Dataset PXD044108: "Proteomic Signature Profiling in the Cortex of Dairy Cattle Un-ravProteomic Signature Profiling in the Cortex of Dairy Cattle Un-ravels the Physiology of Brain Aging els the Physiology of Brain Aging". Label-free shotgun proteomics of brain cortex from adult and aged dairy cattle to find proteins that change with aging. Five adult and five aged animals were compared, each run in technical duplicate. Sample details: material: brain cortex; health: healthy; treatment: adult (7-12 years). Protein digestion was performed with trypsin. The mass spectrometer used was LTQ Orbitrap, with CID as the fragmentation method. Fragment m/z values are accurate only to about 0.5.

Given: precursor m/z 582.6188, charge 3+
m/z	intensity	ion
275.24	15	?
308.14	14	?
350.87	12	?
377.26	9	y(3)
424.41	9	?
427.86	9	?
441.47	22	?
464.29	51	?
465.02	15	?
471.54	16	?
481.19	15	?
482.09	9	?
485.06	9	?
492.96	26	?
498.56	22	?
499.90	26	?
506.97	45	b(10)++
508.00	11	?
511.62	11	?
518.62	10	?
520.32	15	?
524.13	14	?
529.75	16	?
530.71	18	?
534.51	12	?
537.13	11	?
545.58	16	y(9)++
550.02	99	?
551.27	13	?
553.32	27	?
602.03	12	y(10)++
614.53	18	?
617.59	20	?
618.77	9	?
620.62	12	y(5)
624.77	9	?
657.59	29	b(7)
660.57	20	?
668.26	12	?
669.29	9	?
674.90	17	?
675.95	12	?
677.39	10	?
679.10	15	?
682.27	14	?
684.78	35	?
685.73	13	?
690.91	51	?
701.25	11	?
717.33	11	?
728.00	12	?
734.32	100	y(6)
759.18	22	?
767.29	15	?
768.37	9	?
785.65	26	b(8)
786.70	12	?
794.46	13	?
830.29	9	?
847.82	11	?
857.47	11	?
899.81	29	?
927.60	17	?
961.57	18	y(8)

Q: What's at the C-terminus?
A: R, arginine.

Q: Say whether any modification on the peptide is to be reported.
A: No, none to report.

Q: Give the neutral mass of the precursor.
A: 1744.835 Da, found by subtracting 1.00728 from the m/z and multiplying the difference by 3.

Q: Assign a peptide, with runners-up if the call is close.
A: ASGKEALQNINDQSDR, confident, 99%

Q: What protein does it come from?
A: Dihydropyrimidinase-related protein 2 (DPYSL2, A0A3Q1MFI5), residues 106 to 121.